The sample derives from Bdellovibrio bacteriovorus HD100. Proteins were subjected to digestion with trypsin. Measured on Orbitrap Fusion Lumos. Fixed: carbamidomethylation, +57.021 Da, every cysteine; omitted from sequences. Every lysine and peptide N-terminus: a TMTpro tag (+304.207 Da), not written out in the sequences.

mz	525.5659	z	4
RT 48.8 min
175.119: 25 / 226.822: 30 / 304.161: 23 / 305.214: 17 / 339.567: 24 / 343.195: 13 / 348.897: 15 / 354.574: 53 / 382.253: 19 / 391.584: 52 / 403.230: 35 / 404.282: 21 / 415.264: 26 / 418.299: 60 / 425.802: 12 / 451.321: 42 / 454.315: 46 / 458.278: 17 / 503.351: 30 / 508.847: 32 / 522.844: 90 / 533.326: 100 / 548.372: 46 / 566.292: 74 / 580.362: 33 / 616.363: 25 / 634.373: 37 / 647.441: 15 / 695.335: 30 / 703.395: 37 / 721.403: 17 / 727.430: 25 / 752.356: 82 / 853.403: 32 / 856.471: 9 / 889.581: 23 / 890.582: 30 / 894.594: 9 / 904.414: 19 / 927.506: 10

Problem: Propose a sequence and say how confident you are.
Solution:
#1 LKGHQAEFEK - 99%

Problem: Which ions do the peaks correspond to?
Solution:
- y1 +K, 451.321
- y2 +E, 580.362
- y3 +F, 727.430
- y4 +E, 856.471
- y5 +A, 927.506
- b1 +L, 418.299
- b2++ +K, 425.802
- b3++ +G, 454.315
- b4++ +H, 522.844
- b4+++, 348.897
- b5+++ +Q, 391.584
- b6+++ +A, 415.264
- b7+++ +E, 458.278
- cleaved tag, 305.214

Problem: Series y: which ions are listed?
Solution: y1, y2, y3, y4 and y5.